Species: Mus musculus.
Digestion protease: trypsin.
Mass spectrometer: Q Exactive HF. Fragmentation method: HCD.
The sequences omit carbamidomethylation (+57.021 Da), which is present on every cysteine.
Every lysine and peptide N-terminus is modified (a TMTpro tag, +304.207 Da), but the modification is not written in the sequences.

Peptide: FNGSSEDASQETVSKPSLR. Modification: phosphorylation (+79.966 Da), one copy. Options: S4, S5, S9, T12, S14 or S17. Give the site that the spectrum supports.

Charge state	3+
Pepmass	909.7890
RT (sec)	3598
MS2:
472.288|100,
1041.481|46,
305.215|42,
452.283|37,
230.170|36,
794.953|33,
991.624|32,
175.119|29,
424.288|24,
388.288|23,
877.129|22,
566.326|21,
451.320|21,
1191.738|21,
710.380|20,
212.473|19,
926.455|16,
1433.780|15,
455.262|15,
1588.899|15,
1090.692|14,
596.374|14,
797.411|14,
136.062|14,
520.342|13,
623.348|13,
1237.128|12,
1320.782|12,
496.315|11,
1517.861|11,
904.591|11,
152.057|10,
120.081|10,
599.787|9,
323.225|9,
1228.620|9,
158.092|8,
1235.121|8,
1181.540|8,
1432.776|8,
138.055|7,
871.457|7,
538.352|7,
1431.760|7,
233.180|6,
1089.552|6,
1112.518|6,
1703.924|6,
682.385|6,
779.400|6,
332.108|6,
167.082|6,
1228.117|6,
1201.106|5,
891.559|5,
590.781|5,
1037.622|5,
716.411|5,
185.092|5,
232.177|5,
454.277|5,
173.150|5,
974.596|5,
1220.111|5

The observation of y8^2 at 596.374, y8 at 1191.738 and y9 at 1320.782 is consistent with S9 and inconsistent with T12. The ion evidence from b5 at 797.411, b6 at 926.455 and b7 at 1041.481 matches a modified S9 and not a modification on S5. Agreement with b4 at 710.380, b6 at 926.455 and b7 at 1041.481 is found for S9 but not for S4. S9 is the site: FNGSSEDAS(+79.97)QETVSKPSLR.

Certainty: 99%
Assignments: 175.119 -> y1, 472.288 -> y4, 904.591 -> y5, 991.624 -> y6, 496.315 -> y6^2, 1090.692 -> y7, 1191.738 -> y8, 596.374 -> y8^2, 1320.782 -> y9, 452.283 -> b1, 566.326 -> b2, 623.348 -> b3, 710.380 -> b4, 797.411 -> b5, 926.455 -> b6, 1041.481 -> b7, 1112.518 -> b8, 158.092 -> y1-NH3, 454.277 -> y4-H2O, 455.262 -> y4-NH3, 974.596 -> y6-NH3, 716.411 -> y10-NH3^2, 1517.861 -> y11-H3PO4, 1588.899 -> y12-H3PO4, 794.953 -> y12-H3PO4^2, 1703.924 -> y13-H3PO4, 1089.552 -> y18-H3PO4^2, 779.400 -> b5-H2O, 1181.540 -> b9-H3PO4, 424.288 -> a1, 682.385 -> a4, 877.129 -> precursor-H3PO4^3, 167.082 -> internal PS-H2O, 185.092 -> internal PS, 332.108 -> internal SED, 520.342 -> internal SK, 120.081 -> F immonium, 305.215 -> cleaved tag